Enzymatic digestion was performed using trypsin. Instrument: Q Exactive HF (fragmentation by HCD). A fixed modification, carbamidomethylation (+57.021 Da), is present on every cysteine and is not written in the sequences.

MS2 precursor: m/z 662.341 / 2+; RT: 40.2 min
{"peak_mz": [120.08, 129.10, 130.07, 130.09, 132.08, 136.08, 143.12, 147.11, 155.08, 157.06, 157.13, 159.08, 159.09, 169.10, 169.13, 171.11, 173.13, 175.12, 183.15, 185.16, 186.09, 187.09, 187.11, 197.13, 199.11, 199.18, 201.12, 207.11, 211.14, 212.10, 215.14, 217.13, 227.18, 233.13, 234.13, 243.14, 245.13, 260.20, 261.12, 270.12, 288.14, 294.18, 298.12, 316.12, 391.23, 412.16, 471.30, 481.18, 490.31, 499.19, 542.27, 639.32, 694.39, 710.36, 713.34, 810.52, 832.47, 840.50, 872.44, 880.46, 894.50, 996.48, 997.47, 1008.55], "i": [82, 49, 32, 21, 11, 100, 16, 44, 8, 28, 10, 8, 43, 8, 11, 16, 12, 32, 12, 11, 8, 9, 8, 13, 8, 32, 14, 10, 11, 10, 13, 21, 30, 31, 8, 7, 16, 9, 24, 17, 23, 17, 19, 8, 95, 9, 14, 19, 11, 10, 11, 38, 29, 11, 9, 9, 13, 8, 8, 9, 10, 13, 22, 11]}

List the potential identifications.
EWNSIGFVPFK (confidence 99%)

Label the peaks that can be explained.
147.11: y1; 294.18: y2; 391.23: y3; 490.31: y4; 694.39: y6; 894.50: y8; 1008.55: y9; 316.12: b2; 129.10: y1-H2O; 130.09: y1-NH3; 298.12: b2-H2O; 412.16: b3-H2O; 499.19: b4-H2O; 288.14: a2; 120.08: imm(F); 159.09: imm(W)

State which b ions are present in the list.
b2.

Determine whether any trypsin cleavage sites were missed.
No site was missed.

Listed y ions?
y1, y2, y3, y4, y6, y8 and y9.

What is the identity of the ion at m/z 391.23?
The peak at m/z 391.23 is y3: the last 3 residues (PFK), charge 1+.